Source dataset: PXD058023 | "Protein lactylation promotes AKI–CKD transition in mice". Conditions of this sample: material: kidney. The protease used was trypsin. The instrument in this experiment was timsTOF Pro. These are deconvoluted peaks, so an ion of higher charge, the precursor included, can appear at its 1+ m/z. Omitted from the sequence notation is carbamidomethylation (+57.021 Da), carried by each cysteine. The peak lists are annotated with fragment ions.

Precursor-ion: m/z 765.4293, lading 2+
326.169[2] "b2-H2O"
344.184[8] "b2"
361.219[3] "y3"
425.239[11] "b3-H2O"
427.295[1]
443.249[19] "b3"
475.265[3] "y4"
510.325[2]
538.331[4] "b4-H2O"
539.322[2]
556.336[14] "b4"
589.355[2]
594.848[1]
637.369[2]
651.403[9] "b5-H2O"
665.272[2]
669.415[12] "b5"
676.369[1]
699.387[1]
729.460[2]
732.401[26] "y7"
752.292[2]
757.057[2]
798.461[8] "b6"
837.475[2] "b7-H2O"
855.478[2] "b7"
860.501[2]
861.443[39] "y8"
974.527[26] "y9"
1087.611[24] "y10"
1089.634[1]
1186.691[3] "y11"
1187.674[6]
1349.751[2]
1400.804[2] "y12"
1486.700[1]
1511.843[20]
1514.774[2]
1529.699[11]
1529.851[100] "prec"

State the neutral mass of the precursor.
Subtract 1.00728 from the m/z and multiply the result by 2: 1528.844 Da.

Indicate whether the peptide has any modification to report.
Yes, the peptide is modified: hydroxyisobutyrylation on K2.

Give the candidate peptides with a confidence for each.
* EK[hydroxyisobutyryl]VLIEGSINSVR (confidence 0.90)

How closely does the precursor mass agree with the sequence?
The computed m/z is 765.4303; the error is therefore -1.3 ppm.